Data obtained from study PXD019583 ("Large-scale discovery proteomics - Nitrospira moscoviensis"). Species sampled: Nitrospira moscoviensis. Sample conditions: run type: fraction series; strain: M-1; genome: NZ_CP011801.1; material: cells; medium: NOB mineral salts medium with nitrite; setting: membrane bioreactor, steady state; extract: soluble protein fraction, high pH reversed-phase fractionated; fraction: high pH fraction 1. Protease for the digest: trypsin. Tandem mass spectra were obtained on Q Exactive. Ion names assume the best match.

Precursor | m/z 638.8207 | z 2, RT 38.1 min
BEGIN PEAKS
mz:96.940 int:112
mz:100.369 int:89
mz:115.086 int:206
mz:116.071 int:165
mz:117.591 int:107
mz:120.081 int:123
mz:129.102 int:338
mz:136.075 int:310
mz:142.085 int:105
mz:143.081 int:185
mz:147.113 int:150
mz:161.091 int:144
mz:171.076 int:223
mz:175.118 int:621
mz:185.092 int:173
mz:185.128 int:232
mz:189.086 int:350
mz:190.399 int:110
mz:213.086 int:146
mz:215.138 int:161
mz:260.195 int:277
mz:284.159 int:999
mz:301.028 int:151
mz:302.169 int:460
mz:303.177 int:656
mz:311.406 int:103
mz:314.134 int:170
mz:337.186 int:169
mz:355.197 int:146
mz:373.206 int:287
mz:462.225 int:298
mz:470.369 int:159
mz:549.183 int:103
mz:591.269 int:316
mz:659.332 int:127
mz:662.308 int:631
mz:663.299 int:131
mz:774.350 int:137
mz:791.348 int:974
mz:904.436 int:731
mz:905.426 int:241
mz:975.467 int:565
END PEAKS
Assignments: 284.159 = b3-H2O; 791.348 = y7; 904.436 = y8; 662.308 = y6; 175.118 = y1; 975.467 = y9; 302.169 = b3; 189.086 = b2; 591.269 = y5; 462.225 = y4; 373.206 = b4; 185.128 = internal-LA; 171.076 = b2-H2O; 215.138 = internal-TL; 355.197 = b4-H2O; 161.091 = a2
Candidate: STLALEAESAER - near certain
PTMs: none; Elemental formula: C52H89N15O22; Share of listed intensity explained: 60%; Backbone bonds with an ion: 8 of 11; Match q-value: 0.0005; Protein match: Putative Radical SAM protein (NITMOv2_0038, A0A0K2G7C2); Measured neutral mass: 1275.627 Da; Stretches of unproven order: S1-T2, S9-E11